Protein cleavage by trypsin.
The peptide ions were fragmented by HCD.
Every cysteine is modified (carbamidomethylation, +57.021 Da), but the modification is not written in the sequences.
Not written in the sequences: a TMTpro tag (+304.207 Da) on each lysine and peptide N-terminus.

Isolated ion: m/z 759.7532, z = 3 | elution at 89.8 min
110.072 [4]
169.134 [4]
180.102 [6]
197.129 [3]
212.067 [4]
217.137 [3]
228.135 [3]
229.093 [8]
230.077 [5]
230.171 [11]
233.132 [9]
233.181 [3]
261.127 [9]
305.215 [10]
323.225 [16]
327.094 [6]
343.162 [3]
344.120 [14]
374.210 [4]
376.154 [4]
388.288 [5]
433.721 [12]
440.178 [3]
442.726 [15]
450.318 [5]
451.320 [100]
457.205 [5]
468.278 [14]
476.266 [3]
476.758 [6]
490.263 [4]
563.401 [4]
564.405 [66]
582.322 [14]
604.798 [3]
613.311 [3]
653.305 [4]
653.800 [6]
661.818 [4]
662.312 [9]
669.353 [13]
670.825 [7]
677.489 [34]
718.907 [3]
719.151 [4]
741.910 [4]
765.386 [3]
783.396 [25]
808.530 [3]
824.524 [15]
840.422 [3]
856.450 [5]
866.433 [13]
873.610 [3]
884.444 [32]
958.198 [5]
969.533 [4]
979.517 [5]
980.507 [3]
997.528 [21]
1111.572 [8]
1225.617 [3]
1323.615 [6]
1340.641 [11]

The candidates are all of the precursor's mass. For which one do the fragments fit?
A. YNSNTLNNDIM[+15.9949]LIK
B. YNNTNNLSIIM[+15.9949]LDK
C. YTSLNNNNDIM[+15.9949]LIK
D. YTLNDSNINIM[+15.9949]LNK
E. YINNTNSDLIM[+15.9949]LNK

YNSNTLNNDIM[+15.9949]LIK, listed as A.

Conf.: confident
Fragment assignments: 451.320: y(1), 564.405: y(2), 677.489: y(3), 884.444: b(5), 783.396: b(4), 997.528: b(6), 824.524: y(4), 468.278: b(1), 582.322: b(2), 344.120: NND internal, 866.433: b(5)-H2O, 669.353: b(3), 1340.641: b(9), 305.215: tag ion, 261.127: IM[+15.9949] internal, 233.132: IM[+15.9949]-CO internal, 229.093: NN internal, 1111.572: b(7), 1323.615: b(9)-NH3, 457.205: LNND internal, 230.077: ND internal, 979.517: b(6)-H2O, 856.450: a(5), 374.210: IM[+15.9949]L internal, 969.533: a(6), 376.154: DIM[+15.9949] internal, 873.610: y(5)-CH4SO, 980.507: b(6)-NH3, 228.135: LN internal, 343.162: NDI internal, 765.386: b(4)-H2O, 1225.617: b(8)